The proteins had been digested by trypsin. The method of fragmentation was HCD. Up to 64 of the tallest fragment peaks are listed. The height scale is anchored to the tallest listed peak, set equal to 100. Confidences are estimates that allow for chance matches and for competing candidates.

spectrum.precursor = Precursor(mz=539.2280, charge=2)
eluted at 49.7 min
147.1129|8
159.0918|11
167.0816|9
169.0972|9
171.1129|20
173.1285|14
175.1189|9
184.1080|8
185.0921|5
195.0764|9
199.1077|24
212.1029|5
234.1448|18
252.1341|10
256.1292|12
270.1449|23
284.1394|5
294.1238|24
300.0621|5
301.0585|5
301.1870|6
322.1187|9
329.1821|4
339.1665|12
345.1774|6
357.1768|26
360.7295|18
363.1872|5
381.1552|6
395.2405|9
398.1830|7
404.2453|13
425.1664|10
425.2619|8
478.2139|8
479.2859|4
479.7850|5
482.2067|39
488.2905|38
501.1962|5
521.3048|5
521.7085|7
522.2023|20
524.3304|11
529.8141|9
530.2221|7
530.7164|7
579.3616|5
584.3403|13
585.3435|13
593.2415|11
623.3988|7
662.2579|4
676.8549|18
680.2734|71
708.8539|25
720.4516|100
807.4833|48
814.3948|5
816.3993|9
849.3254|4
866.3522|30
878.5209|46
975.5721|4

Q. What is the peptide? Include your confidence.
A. NPWSDDESK
ID confidence: almost certain, 99%

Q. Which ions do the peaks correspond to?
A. 680.2734: y6; 482.2067: y8++; 866.3522: y7; 234.1448: y2; 593.2415: y5; 159.0918: imm(W); 425.1664: y7-NH3++; 195.0764: b2-NH3; 184.1080: a2; 478.2139: y4; 147.1129: y1; 530.2221: precursor-H2O++; 530.7164: precursor-NH3++; 398.1830: b3; 381.1552: b3-NH3; 345.1774: y3-H2O; 212.1029: b2; 363.1872: y3; 849.3254: y7-NH3; 662.2579: y6-H2O
Looks chimeric with: TPASPVVHIR [z=2] - 175.1189: y1; 199.1077: b2; 270.1449: b3; 357.1768: b4; 425.2619: y3; 524.3304: y4; 623.3988: y5; 720.4516: y6; 807.4833: y7; 878.5209: y8; 975.5721: y9